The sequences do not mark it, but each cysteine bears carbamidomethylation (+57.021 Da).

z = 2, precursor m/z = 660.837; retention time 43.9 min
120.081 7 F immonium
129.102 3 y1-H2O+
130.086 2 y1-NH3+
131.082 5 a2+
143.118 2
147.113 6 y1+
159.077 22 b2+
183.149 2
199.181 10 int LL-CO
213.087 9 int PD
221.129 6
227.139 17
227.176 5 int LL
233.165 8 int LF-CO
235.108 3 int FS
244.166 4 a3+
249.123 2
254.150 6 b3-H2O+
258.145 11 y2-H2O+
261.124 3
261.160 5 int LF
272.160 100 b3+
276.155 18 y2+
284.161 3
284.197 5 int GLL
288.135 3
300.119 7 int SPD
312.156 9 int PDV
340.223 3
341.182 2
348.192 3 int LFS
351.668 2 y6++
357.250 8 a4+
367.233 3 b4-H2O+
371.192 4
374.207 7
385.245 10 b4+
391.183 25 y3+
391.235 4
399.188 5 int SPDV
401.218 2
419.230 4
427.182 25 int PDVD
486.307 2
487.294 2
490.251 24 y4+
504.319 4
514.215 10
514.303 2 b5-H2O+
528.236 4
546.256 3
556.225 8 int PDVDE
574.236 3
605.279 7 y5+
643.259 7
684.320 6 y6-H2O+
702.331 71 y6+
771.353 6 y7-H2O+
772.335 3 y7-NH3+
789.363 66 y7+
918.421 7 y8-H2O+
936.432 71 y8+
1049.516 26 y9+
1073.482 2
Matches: {"TGLLFSPDVDEK": "very strong"}
Formula: C59H93N13O21 | Intensity explained: 86% | Backbone bonds with an ion: 10 of 11 | Precursor neutral mass: 1319.659 Da | Order taken from the database: T1-G2

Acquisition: Sample details: run type: standard. Note that fragmentation was by HCD. Material: synthetic peptides.